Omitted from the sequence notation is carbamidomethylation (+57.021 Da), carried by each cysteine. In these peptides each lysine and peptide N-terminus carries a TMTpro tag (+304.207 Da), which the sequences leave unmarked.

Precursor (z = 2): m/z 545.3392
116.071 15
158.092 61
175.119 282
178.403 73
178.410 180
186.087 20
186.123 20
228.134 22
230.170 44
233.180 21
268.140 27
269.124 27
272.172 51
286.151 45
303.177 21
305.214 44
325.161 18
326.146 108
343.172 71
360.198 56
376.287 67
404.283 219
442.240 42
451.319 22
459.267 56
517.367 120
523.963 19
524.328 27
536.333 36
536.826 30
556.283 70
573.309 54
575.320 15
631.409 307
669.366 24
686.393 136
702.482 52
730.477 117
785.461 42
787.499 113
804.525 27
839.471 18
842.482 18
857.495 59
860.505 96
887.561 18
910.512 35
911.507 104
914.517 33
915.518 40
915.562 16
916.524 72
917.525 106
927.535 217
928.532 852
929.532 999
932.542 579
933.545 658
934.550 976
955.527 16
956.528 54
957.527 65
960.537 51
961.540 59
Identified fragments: 158.092: y(1)-NH3, 175.119: y(1), 286.151: y(2)-NH3, 303.177: y(2), 305.214: intact tag, 343.172: y(3)-NH3, 360.198: y(3), 376.287: a(1), 404.283: b(1), 442.240: y(4)-NH3, 459.267: y(4), 517.367: b(2), 536.333: precursor-H2O^2, 536.826: precursor-NH3^2, 556.283: y(5)-NH3, 573.309: y(5), 631.409: b(3), 669.366: y(6)-NH3, 686.393: y(6), 702.482: a(4), 730.477: b(4), 787.499: b(5), 887.561: a(6), 915.562: b(6)
Proposed sequence: VINVGQR - confident
Molecular formula: C41[13C]7H85N13[15N]2O13; Precursor error: +1.1 ppm; Intensity explained: 26%; Bonds covered: 6 of 6; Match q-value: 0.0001; Taxon: Homo sapiens; Precursor neutral mass: 1088.664 Da; Order not shown by the fragments: none

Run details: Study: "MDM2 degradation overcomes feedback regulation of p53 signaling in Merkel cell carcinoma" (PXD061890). Material from Homo sapiens was analysed. Peptides were generated by digestion with trypsin. Mass spectrometer: Orbitrap Fusion Lumos. Fragmentation method: HCD.